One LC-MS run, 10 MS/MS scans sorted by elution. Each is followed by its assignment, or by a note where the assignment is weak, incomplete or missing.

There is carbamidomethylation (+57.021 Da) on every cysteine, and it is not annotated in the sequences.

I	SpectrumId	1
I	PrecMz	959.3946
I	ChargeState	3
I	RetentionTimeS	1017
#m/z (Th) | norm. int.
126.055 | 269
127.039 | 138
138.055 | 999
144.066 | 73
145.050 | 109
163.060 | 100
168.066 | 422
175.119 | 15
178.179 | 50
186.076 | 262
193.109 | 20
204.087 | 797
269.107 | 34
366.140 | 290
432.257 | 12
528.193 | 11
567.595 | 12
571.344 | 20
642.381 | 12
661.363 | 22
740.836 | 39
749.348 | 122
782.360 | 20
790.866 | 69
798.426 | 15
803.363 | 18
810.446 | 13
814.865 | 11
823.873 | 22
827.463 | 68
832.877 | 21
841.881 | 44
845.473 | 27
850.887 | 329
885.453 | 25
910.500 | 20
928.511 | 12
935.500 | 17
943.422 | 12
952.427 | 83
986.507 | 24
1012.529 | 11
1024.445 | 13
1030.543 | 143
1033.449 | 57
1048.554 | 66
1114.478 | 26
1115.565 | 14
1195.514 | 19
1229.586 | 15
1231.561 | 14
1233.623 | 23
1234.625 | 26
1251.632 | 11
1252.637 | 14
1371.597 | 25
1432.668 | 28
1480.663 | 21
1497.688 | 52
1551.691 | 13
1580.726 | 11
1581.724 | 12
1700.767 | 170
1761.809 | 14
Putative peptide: HMN[+1378.4757]ETSHTQGSLR
Probability correct: 90%
Chemical formula: C111H182N24O62S
Calculated monoisotopic mass: 2875.1547 Da
Matched intensity: 71%
Fragment matches:
m/z 138.055: HexNAc fragment
m/z 144.066: HexNAc fragment
m/z 168.066: HexNAc-2H2O
m/z 175.119: y1
m/z 186.076: HexNAc-H2O
m/z 204.087: HexNAc
m/z 269.107: b2
m/z 366.140: HexHexNAc
m/z 432.257: y4
m/z 528.193: Hex2HexNAc
m/z 567.595: Y1+++
m/z 661.363: y6
m/z 749.348: Y0++
m/z 798.426: y7
m/z 850.887: Y1++
m/z 885.453: y8
m/z 952.427: Y2++
m/z 986.507: y9
m/z 1033.449: Y3++
m/z 1114.478: Y4++
m/z 1115.565: y10
m/z 1195.514: Y5++
m/z 1229.586: y11
m/z 1497.688: Y0
m/z 1700.767: Y1

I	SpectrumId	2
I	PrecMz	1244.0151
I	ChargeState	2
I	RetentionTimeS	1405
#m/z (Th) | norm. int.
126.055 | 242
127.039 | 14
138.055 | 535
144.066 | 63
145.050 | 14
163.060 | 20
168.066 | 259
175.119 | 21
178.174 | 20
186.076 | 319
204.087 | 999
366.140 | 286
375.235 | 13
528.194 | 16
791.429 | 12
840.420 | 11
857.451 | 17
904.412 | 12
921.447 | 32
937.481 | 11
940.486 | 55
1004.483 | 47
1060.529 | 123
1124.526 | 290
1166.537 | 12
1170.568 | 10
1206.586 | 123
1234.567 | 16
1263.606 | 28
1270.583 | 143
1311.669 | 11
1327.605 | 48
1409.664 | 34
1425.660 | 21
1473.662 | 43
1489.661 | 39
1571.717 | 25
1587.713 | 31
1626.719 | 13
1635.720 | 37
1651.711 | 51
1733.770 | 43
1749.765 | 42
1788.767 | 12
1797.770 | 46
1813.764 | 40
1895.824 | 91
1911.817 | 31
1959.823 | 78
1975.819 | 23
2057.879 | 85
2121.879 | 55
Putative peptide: AM[+15.9949]DN[+1565.5601]VTVR
Probability correct: 90%
Chemical formula: C96H163N15O58S
Calculated monoisotopic mass: 2485.9987 Da
Matched intensity: 69%
Fragment matches:
m/z 138.055: HexNAc fragment
m/z 144.066: HexNAc fragment
m/z 168.066: HexNAc-2H2O
m/z 175.119: y1
m/z 186.076: HexNAc-H2O
m/z 204.087: HexNAc
m/z 366.140: HexHexNAc
m/z 375.235: y3
m/z 528.194: Hex2HexNAc
m/z 921.447: Y0
m/z 1124.526: Y1
m/z 1270.583: Y1+Fuc
m/z 1327.605: Y2
m/z 1473.662: Y2+Fuc
m/z 1489.661: Y3
m/z 1651.711: Y4
m/z 1813.764: Y5

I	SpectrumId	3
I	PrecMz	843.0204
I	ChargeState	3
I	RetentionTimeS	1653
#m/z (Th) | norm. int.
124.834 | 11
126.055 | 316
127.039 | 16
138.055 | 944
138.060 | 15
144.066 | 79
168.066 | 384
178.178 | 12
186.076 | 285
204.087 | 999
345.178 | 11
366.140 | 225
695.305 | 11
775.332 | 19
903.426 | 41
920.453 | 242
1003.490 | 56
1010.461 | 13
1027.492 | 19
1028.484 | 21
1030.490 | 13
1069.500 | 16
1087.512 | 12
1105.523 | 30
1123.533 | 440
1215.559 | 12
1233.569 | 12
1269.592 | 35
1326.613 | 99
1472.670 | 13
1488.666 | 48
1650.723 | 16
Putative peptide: not identified

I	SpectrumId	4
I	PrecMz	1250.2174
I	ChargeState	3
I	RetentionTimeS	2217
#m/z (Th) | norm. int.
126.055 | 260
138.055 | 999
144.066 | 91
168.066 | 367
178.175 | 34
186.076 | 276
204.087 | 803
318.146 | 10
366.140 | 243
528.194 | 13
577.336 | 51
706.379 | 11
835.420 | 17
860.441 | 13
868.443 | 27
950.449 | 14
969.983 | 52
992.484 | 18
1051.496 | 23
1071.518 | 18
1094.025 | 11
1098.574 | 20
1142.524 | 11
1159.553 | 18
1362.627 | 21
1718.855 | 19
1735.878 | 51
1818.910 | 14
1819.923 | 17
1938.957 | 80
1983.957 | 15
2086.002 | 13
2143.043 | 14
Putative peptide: IISENKTDEEPGYIK plus an N-glycan near 2013 Da; its composition is open
Probability correct: 90%
Fragment matches:
m/z 138.055: HexNAc fragment
m/z 144.066: HexNAc fragment
m/z 168.066: HexNAc-2H2O
m/z 186.076: HexNAc-H2O
m/z 204.087: HexNAc
m/z 318.146: int PGY
m/z 366.140: HexHexNAc
m/z 528.194: Hex2HexNAc
m/z 577.336: y5
m/z 706.379: y6
m/z 835.420: y7
m/z 868.443: Y0++
m/z 950.449: y8
m/z 969.983: Y1++
m/z 1051.496: y9
m/z 1071.518: Y2++
m/z 1142.524: b10-NH3
m/z 1159.553: b10
m/z 1735.878: Y0
m/z 1938.957: Y1

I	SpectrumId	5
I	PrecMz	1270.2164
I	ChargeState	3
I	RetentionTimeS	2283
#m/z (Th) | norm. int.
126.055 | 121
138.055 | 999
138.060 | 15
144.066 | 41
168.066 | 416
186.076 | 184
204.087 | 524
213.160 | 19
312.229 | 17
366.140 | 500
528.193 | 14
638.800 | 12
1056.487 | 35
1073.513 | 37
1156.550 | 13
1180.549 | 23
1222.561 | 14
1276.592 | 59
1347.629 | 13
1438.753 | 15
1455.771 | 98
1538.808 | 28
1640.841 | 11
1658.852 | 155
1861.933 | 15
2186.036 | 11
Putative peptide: VLVAPPSEEAN[+2352.8460]TTK
Probability correct: 90%
Chemical formula: C153H254N22O88
Calculated monoisotopic mass: 3807.6077 Da
Matched intensity: 90%
Fragment matches:
m/z 138.055: HexNAc fragment
m/z 144.066: HexNAc fragment
m/z 168.066: HexNAc-2H2O
m/z 186.076: HexNAc-H2O
m/z 204.087: HexNAc
m/z 213.160: b2
m/z 312.229: b3
m/z 366.140: HexHexNAc
m/z 528.193: Hex2HexNAc
m/z 1056.487: y10-NH3
m/z 1073.513: y10
m/z 1455.771: Y0
m/z 1658.852: Y1
m/z 1861.933: Y2
m/z 2186.036: Y4

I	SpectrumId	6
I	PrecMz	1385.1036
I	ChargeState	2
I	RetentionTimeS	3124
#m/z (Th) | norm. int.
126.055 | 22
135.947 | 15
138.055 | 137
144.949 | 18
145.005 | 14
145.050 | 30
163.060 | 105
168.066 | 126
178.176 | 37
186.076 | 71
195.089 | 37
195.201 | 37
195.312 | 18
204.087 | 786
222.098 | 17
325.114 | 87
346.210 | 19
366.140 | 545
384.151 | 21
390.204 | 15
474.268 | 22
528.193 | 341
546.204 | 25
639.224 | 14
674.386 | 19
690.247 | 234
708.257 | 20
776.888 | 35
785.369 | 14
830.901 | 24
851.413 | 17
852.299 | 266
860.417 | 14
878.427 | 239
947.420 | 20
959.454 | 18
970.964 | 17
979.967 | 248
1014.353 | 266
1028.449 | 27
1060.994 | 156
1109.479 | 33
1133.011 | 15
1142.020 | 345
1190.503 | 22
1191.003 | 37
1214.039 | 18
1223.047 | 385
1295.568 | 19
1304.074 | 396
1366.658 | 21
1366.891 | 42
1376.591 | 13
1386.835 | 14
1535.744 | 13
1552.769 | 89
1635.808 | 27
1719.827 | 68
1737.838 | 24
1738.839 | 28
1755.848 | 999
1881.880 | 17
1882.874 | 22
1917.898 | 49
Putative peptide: FLEPYN[+1216.4229]DSIQAQK
Probability correct: 90%
Chemical formula: C116H181N19O58
Calculated monoisotopic mass: 2768.1798 Da
Matched intensity: 66%
Fragment matches:
m/z 138.055: HexNAc fragment
m/z 168.066: HexNAc-2H2O
m/z 186.076: HexNAc-H2O
m/z 204.087: HexNAc
m/z 346.210: y3
m/z 366.140: HexHexNAc
m/z 390.204: b3
m/z 474.268: y4
m/z 528.193: Hex2HexNAc
m/z 674.386: y6
m/z 776.888: Y0++
m/z 878.427: Y1++
m/z 979.967: Y2++
m/z 1060.994: Y3++
m/z 1142.020: Y4++
m/z 1223.047: Y5++
m/z 1552.769: Y0
m/z 1755.848: Y1

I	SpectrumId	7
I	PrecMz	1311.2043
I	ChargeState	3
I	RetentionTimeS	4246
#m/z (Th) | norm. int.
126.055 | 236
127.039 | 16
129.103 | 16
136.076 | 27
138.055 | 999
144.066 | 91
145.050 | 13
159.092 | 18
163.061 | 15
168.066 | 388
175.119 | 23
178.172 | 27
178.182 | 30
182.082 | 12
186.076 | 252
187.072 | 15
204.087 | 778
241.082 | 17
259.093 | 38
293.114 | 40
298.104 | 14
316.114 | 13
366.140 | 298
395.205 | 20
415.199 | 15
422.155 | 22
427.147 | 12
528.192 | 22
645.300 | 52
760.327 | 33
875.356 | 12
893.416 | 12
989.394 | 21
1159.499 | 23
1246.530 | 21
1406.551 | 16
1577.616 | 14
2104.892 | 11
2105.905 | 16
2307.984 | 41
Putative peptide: LDWLGNCSGLNDDSYGYR, glycosylated (about 1826 Da of glycan, composition uncertain), taking the precursor as the M+1 isotope peak
Probability correct: 90%
Fragment matches:
m/z 136.076: Imm-Y
m/z 138.055: HexNAc fragment
m/z 144.066: HexNAc fragment
m/z 159.092: Imm-W
m/z 168.066: HexNAc-2H2O
m/z 175.119: y1
m/z 186.076: HexNAc-H2O
m/z 204.087: HexNAc
m/z 366.140: HexHexNAc
m/z 395.205: y3
m/z 415.199: b3
m/z 528.192: Hex2HexNAc
m/z 645.300: y5
m/z 760.327: y6
m/z 875.356: y7
m/z 989.394: y8
m/z 1159.499: y10
m/z 1246.530: y11
m/z 1406.551: y12
m/z 1577.616: y14
m/z 2104.892: Y0
m/z 2105.905: Y0 iso1
m/z 2307.984: Y1

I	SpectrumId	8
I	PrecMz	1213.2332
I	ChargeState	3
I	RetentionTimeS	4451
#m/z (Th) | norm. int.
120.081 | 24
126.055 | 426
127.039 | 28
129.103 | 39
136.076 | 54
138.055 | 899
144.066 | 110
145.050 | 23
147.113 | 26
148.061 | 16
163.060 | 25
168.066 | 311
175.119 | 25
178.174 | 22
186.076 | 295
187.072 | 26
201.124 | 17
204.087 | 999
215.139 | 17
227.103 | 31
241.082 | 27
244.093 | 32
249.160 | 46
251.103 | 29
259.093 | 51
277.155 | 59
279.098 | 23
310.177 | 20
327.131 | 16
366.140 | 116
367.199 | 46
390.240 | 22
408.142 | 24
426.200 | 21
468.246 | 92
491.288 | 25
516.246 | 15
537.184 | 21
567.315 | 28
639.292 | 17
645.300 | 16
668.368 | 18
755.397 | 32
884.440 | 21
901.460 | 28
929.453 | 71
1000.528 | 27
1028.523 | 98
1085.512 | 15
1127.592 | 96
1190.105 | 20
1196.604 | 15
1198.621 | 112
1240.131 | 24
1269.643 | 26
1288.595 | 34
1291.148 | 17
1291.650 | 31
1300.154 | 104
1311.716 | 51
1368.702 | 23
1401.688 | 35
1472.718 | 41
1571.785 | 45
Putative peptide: YIITWDHVVALSNESTVTGYK with an N-glycan of about 1241 Da, composition not settled
Probability correct: 90%
Fragment matches:
m/z 129.103: y1-H2O
m/z 136.076: Imm-Y
m/z 138.055: HexNAc fragment
m/z 144.066: HexNAc fragment
m/z 147.113: y1
m/z 168.066: HexNAc-2H2O
m/z 186.076: HexNAc-H2O
m/z 201.124: int LS
m/z 204.087: HexNAc
m/z 215.139: int IT
m/z 244.093: int NE
m/z 249.160: a2
m/z 277.155: b2
m/z 310.177: y2
m/z 366.140: HexHexNAc
m/z 367.199: y3
m/z 390.240: b3
m/z 468.246: y4
m/z 491.288: b4
m/z 516.246: int ITWD
m/z 567.315: y5
m/z 668.368: y6
m/z 755.397: y7
m/z 884.440: y8
m/z 901.460: a7
m/z 929.453: b7
m/z 1000.528: a8
m/z 1028.523: b8
m/z 1085.512: y10
m/z 1127.592: b9
m/z 1198.621: b10
m/z 1269.643: y12
m/z 1300.154: Y1++
m/z 1311.716: b11
m/z 1368.702: y13
m/z 1401.688: Y2++

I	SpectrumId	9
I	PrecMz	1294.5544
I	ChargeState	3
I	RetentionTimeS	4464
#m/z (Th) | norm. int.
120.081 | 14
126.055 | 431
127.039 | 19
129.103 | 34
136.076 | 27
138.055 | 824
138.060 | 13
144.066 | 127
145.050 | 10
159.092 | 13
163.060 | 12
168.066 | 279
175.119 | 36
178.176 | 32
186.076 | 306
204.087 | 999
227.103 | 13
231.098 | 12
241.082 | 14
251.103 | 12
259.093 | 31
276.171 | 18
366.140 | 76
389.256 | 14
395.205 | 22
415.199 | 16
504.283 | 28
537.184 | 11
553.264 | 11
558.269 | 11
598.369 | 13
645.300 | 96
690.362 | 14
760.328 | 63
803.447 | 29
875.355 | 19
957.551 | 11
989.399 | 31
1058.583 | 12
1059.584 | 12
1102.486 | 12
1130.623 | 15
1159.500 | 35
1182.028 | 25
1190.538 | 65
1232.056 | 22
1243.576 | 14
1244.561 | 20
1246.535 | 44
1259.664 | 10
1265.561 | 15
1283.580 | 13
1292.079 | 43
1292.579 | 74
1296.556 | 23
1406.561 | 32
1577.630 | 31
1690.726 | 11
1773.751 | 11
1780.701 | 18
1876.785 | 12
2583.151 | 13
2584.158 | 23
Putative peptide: FKLDWLGN[+1501.5553]CSGLNDDSYGYR
Probability correct: 90%
Chemical formula: C163H245N33O74S
Calculated monoisotopic mass: 3880.6143 Da
Matched intensity: 80%
Fragment matches:
m/z 120.081: Imm-F
m/z 136.076: Imm-Y
m/z 138.055: HexNAc fragment
m/z 144.066: HexNAc fragment
m/z 159.092: Imm-W
m/z 168.066: HexNAc-2H2O
m/z 175.119: y1
m/z 186.076: HexNAc-H2O
m/z 204.087: HexNAc
m/z 251.103: int SY
m/z 276.171: b2
m/z 366.140: HexHexNAc
m/z 389.256: b3
m/z 395.205: y3
m/z 415.199: int LDW
m/z 504.283: b4
m/z 558.269: y4
m/z 645.300: y5
m/z 690.362: b5
m/z 760.328: y6
m/z 803.447: b6
m/z 875.355: y7
m/z 989.399: y8
m/z 1102.486: y9
m/z 1159.500: y10
m/z 1190.538: Y0++
m/z 1246.535: y11
m/z 1292.079: Y1++
m/z 1292.579: Y1++ iso1
m/z 1406.561: y12
m/z 1577.630: y14
m/z 1690.726: y15
m/z 1876.785: y16
m/z 2583.151: Y1
m/z 2584.158: Y1 iso1

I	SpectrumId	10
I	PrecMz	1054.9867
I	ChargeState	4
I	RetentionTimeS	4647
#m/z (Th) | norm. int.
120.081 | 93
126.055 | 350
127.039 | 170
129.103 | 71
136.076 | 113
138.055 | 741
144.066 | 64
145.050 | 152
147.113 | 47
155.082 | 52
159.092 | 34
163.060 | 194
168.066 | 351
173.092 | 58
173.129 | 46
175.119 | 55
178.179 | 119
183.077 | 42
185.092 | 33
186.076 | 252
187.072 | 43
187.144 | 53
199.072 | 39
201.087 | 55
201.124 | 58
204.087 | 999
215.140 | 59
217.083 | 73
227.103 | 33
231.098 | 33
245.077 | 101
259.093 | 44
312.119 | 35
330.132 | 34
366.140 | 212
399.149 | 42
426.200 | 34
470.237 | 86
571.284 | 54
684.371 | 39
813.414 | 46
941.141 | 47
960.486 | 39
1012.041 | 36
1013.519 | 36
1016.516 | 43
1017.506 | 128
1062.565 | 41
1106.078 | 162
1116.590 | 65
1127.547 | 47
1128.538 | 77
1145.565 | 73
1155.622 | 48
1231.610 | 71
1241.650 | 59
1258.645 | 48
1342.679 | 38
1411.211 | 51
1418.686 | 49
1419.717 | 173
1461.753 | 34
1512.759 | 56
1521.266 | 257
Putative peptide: DEIGN[+1378.4757]VSTSHLLILDDSVEMEIRPR
Probability correct: 90%
Chemical formula: C172H286N36O83S
Calculated monoisotopic mass: 4215.8986 Da
Matched intensity: 54%
Fragment matches:
m/z 138.055: HexNAc fragment
m/z 144.066: HexNAc fragment
m/z 168.066: HexNAc-2H2O
m/z 175.119: y1
m/z 186.076: HexNAc-H2O
m/z 204.087: HexNAc
m/z 217.083: a2
m/z 245.077: b2
m/z 366.140: HexHexNAc
m/z 1012.041: y17++
m/z 1062.565: y18++
m/z 1106.078: y19++
m/z 1116.590: y9
m/z 1155.622: y20++
m/z 1231.610: y10
m/z 1419.717: Y0++
m/z 1521.266: Y1++

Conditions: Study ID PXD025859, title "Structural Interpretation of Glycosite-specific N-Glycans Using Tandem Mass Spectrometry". Sample details: organism: Mus musculus; material: brain; treatment: sialidase. Protease for the digest: trypsin. Which instrument and fragmentation? Orbitrap Fusion Lumos and HCD.